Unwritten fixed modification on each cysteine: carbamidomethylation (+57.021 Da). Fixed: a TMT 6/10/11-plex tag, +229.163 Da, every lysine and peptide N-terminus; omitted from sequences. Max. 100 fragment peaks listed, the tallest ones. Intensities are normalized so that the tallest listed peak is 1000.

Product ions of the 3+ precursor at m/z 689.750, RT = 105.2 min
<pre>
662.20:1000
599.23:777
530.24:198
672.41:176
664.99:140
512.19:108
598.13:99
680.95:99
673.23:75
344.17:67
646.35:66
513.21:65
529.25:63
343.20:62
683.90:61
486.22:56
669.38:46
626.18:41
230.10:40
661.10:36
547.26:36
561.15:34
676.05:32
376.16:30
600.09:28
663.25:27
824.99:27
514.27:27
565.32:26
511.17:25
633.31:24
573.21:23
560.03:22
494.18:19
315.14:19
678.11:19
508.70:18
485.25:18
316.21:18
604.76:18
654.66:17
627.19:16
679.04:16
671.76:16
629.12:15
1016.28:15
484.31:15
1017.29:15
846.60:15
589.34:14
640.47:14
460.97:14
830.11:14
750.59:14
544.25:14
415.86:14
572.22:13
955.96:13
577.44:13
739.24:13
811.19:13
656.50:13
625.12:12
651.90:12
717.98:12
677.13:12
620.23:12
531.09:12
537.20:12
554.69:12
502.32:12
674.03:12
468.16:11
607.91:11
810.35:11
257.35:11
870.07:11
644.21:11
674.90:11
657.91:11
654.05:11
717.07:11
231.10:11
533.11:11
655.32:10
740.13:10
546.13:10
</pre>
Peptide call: W(diox)VGILEGLQAILHK
Reliability: low
Explained peaks:
376.16  y1
529.25  b2-18
530.24  b2-17
531.09  b2-17 M+1
547.26  b2
565.32  b8(2+)
626.18  y3
627.19  y3 M+1
664.99  b10(2+)
676.05  y10(2+)
683.90  precursor-18(3+)

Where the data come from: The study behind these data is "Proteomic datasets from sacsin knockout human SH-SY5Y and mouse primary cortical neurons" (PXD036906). Sample species: Mus musculus. Proteolytic enzyme: trypsin. Fragmentation | CID. Low-resolution MS/MS; allow 0.5 m/z on fragment masses.